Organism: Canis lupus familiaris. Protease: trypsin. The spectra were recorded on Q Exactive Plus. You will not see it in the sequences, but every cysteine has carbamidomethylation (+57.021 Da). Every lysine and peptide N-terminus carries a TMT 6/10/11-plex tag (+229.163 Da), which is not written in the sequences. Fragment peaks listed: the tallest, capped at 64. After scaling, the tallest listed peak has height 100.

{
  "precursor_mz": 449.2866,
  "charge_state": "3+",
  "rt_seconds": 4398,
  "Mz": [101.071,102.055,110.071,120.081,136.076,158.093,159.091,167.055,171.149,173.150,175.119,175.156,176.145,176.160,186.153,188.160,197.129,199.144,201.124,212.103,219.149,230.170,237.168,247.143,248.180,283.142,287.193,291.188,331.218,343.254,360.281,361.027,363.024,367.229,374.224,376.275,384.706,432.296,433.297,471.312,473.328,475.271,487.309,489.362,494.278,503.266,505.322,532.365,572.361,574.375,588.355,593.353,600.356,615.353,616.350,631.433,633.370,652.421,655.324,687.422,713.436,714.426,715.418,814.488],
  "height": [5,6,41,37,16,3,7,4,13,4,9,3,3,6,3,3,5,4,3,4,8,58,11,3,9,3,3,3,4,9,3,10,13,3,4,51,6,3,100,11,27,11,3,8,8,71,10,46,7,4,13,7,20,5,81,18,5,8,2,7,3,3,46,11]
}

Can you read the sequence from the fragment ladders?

The uncharged mass of the precursor at m/z 449.2866 (3+) is 1344.838 Da.

y fragments, read from the C-terminus, starting with one water and one proton (19.018):
y1 376.275: +357.257 = K(+229.16)
y2 433.297: +57.022 = G
y3 532.365: +99.068 = V
y4 631.433: +99.068 = V
Subtract the last y ion from the whole peptide (MH+): 714.41 = an unresolved gap

b ions, from the N-terminus, starting at a proton (1.007):
b1 287.193: +286.186 = G with the terminal +229.16
b2 374.224: +87.031 = S
b3 503.266: +129.042 = E
b4 616.350: +113.084 = L/I
b5 715.418: +99.068 = V
b6 814.488: +99.070 = V
Gap from the last b ion to MH+ - H2O: 513.35 = a gap, perhaps K(+229.16) + R

The matching peptide is GSEIVVVGK; 1344.838 Da is its calculated mass. The mass differences alone cannot distinguish L from I.

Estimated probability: 0.99
Peak identities:
433.297 → y2
616.350 → b4
503.266 → b3
230.170 → whole tag
376.275 → y1
532.365 → y3
715.418 → b5
631.433 → y4
171.149 → internal VV-CO
588.355 → a4
475.271 → a3
814.488 → b6
687.422 → a5
102.055 → Imm-E
374.224 → b2
199.144 → internal VV
287.193 → b1